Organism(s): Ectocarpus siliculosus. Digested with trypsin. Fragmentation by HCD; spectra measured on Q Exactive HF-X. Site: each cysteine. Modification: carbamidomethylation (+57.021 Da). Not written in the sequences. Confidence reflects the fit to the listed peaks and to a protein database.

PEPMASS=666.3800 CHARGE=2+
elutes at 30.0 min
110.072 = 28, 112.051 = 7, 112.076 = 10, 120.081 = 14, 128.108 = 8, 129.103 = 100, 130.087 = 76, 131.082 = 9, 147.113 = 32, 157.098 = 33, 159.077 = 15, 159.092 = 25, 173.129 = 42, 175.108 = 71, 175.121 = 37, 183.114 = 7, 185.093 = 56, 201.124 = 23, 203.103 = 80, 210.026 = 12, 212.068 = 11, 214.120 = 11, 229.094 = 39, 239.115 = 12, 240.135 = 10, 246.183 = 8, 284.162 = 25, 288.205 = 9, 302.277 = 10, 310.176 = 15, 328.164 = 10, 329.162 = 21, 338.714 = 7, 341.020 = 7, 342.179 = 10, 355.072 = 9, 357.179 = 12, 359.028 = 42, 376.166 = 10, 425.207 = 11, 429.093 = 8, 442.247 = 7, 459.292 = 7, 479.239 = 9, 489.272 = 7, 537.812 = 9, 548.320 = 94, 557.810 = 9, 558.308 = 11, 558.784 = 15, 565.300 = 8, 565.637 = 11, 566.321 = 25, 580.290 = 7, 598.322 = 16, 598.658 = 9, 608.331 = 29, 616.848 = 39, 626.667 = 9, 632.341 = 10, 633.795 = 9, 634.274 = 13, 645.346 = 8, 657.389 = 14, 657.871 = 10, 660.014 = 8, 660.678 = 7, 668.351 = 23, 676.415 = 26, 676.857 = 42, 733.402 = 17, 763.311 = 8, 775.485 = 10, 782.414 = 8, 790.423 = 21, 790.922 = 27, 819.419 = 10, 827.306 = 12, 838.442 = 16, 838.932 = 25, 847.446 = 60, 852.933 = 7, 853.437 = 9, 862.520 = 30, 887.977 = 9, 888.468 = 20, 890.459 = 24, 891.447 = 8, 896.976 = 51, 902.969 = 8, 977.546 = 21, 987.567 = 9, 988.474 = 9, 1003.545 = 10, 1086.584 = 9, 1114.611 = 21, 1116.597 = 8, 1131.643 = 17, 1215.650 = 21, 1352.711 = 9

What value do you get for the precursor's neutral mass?
From (m/z − 1.00728) × 2 we get 1330.745 Da.

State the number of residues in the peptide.
13 residues long.

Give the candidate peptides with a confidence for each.
VTGSGTKIEVNVK
Assignment confidence: 99%

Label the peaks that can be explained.
ion	m/z
y1-H2O	129.10
y1-NH3	130.09
y1	147.11
a2	173.13
b2-H2O	183.11
b2	201.12
b3-H2O	240.14
y2	246.18
y4	459.29
y10(2+)	537.81
y11-NH3(2+)	557.81
y11-NH3(2+) isotope	558.31
y11(2+)	566.32
y12-NH3(2+)	608.33
y12(2+)	616.85
p-NH3(2+)	657.87
b11	1086.58
y11-NH3	1114.61
y11	1131.64
y12-NH3	1215.65
Further peaks fit a co-eluting peptide: TTVNNLHTHDSVKPYIR, charge 3, m/z 665.69; its peaks: y1 175.12, b2 203.10, y2 288.21, y4 548.32, y5 676.42, y6 775.49, y7 862.52, y8 977.55, y11 1352.71